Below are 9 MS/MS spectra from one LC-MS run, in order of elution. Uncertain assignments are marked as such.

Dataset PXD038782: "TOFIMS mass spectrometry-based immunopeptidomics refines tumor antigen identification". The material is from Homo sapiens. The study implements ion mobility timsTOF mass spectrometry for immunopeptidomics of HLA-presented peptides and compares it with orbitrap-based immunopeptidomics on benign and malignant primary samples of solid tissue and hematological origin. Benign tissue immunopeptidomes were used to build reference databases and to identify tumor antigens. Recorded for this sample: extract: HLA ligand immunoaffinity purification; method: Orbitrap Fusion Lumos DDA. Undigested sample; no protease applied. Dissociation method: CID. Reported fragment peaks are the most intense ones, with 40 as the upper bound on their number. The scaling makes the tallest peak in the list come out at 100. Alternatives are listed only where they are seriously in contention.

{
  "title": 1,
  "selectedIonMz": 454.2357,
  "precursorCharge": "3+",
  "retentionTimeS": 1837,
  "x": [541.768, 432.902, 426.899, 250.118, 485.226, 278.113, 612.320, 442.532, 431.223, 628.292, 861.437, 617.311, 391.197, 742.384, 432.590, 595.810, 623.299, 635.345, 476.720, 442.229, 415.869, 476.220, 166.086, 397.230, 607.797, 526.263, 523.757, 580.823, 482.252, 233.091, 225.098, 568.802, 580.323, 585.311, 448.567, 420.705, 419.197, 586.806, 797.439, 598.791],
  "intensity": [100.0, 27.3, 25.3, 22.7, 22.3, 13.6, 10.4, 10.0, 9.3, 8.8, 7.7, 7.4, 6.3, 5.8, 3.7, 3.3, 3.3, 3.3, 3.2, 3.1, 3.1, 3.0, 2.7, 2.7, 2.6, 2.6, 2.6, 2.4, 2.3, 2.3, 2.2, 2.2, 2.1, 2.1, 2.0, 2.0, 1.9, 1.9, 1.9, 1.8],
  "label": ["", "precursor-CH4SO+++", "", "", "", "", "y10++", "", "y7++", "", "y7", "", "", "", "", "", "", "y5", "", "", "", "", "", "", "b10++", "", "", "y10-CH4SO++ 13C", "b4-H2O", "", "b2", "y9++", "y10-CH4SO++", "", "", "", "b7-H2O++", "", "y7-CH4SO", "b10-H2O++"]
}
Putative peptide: HSFKPEELM(ox)VK, probability 90%
Elemental formula: C61H97N15O18S | Precursor error: -0.3 ppm | Matched intensity: 23% | Order not shown by the fragments: F3-K4, P5-E6, E7-V10

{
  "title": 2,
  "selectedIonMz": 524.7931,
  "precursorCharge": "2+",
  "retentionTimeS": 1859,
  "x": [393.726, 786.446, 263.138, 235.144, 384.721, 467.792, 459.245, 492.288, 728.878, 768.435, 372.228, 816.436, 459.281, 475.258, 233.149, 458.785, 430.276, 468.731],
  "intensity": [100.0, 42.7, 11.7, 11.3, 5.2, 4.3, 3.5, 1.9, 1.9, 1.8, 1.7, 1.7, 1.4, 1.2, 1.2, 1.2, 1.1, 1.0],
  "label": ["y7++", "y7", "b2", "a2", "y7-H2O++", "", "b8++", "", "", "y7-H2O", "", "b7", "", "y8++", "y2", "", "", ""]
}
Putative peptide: VYPARTQTL, probability 99%
Elemental formula: C47H77N13O14 | Precursor error: +0.3 ppm | Matched intensity: 93% | Order not shown by the fragments: P3-Q7

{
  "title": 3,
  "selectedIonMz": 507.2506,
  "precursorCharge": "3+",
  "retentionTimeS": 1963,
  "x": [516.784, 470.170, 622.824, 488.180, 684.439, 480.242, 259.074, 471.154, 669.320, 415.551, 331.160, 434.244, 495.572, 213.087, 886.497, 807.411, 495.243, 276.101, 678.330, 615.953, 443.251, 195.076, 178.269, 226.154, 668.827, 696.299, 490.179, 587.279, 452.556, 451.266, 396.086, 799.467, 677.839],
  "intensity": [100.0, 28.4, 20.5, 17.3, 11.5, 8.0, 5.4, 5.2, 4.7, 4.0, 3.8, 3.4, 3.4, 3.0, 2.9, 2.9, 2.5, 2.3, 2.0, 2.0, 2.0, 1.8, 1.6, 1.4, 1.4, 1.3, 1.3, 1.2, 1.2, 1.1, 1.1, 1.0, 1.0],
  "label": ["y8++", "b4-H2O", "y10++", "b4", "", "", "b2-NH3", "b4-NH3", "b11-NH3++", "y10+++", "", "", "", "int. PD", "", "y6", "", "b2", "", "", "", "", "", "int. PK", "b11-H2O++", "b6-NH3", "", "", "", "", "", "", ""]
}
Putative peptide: QM(ox)PDPKTFKQHF, probability 90%
Elemental formula: C69H102N18O19S | Precursor error: +0.7 ppm | Matched intensity: 79% | Order not shown by the fragments: Q1-M2, P3-D4, P5-K6, T7-F12

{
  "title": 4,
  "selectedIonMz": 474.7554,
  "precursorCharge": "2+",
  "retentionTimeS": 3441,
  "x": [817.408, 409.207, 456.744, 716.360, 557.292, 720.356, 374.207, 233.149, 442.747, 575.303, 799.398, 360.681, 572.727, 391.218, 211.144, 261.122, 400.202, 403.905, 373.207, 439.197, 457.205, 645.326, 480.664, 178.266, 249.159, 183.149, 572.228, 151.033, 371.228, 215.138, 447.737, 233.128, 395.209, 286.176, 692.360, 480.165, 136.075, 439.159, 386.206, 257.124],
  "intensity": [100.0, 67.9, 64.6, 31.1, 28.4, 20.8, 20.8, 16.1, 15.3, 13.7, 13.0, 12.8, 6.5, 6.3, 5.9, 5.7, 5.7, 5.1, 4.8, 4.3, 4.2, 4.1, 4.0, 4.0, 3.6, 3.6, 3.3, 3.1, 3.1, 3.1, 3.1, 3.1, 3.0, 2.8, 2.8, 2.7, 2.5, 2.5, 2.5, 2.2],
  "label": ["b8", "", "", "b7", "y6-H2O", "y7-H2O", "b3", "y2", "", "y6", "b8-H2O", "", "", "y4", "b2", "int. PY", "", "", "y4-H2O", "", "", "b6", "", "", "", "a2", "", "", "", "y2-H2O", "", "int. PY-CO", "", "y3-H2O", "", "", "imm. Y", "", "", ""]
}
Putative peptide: LPYPSSATL, probability 99%
Elemental formula: C44H69N9O14 | Precursor error: -0.2 ppm | Matched intensity: 56% | Order not shown by the fragments: L1-P2, P4-S5

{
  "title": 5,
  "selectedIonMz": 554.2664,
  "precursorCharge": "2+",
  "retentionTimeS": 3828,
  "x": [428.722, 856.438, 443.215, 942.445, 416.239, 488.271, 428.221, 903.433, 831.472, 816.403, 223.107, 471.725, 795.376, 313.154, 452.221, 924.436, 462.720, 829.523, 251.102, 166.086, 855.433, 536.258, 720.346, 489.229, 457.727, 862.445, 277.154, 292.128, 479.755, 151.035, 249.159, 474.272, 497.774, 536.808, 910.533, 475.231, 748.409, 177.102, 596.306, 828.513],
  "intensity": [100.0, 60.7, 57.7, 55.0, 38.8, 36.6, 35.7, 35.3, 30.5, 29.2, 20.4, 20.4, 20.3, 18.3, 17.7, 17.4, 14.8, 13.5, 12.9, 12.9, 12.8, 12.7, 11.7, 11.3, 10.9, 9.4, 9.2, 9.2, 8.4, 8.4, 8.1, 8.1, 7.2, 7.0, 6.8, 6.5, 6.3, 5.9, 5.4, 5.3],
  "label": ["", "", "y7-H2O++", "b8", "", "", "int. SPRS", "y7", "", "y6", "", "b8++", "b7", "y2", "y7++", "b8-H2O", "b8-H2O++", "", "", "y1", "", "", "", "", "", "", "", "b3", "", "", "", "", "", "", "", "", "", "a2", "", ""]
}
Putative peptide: GFSPRSYFF, probability 98%
Elemental formula: C55H70N12O13 | Precursor error: -0.3 ppm | Matched intensity: 43% | Order not shown by the fragments: G1-F2, P4-Y7

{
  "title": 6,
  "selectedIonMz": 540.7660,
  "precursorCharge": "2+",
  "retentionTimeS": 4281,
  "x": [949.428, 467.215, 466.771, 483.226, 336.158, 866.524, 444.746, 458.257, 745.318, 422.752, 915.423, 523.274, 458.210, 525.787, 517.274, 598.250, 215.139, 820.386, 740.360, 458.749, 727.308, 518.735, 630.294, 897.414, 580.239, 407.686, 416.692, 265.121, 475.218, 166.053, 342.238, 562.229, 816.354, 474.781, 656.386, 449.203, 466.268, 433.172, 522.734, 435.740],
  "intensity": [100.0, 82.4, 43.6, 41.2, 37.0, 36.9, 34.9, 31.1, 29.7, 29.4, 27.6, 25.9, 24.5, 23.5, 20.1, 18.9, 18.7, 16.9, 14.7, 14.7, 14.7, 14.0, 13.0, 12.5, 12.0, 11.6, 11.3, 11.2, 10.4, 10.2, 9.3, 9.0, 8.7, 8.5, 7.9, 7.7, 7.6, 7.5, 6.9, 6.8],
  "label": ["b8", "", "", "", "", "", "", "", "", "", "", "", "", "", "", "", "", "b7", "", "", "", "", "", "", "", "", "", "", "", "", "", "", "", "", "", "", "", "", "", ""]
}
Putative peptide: VPFPDTYEI, probability 85%
Elemental formula: C52H73N9O16 | Precursor error: -0.1 ppm | Matched intensity: 13% | Order not shown by the fragments: V1-Y7
Probably mixed in: EYASFFAVM(ox), 2+, precursor 540.74. Ions: 166.053 y1, 265.121 y2, 336.158 y3, 483.226 y4, 598.250 b5, 630.294 y5, 745.318 b6, 816.354 b7, 915.423 b8

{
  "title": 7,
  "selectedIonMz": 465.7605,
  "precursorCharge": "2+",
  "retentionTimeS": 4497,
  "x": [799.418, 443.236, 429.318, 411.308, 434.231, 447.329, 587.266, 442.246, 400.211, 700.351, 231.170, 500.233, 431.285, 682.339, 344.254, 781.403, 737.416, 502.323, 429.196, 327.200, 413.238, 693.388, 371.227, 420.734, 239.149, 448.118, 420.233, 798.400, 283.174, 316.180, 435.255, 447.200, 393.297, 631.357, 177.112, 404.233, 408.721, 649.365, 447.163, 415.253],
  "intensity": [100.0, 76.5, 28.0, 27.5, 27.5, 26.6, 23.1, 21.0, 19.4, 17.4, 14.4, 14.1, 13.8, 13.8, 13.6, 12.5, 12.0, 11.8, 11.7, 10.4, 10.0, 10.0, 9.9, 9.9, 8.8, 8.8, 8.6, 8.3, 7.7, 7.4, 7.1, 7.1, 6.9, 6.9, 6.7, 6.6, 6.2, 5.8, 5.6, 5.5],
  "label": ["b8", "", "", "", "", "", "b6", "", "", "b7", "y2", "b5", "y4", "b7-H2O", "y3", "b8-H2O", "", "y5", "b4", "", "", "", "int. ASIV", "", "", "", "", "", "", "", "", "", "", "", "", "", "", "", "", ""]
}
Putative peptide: DALEASIVI, probability 99%
Elemental formula: C41H71N9O15 | Precursor error: -0.6 ppm | Matched intensity: 39% | Order not shown by the fragments: D1-E4

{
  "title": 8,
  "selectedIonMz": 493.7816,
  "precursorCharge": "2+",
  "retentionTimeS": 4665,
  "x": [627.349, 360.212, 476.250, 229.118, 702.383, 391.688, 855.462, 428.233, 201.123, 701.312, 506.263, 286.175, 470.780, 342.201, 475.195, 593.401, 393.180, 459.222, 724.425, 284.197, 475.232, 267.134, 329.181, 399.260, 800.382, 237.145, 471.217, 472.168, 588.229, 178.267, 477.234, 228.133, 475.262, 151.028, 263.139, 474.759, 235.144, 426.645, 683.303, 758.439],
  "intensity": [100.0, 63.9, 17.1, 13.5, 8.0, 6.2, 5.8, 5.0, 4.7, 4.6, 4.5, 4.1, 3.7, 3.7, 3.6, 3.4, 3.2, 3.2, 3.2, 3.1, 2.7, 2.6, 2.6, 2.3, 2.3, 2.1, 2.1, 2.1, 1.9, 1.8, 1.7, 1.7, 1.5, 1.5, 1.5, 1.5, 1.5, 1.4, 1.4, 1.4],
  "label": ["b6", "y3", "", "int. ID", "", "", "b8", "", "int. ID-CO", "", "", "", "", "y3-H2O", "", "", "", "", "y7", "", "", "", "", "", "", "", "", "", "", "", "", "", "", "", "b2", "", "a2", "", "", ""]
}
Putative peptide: VYPPGIDLI, probability 85%
Elemental formula: C48H75N9O13 | Precursor error: +0.2 ppm | Matched intensity: 65% | Order not shown by the fragments: V1-Y2, P3-I6, D7-L8

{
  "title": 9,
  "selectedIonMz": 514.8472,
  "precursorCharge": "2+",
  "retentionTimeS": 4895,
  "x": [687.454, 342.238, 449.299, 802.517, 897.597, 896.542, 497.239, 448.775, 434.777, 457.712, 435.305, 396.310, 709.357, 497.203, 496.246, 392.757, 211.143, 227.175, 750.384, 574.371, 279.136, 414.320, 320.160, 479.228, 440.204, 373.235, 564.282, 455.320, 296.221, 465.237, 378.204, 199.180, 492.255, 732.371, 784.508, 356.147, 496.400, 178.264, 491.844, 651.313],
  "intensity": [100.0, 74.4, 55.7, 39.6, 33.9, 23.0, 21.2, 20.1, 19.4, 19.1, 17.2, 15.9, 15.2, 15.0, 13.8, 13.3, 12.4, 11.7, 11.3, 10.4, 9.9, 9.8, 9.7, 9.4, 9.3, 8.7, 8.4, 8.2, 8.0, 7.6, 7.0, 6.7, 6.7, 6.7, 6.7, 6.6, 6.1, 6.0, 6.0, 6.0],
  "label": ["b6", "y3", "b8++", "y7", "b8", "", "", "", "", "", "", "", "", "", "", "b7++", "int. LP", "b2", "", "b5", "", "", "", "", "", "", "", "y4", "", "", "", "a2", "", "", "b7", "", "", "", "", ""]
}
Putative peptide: LLPHILPLL, probability 60%; alternatively LLPHLLPLL, probability 35%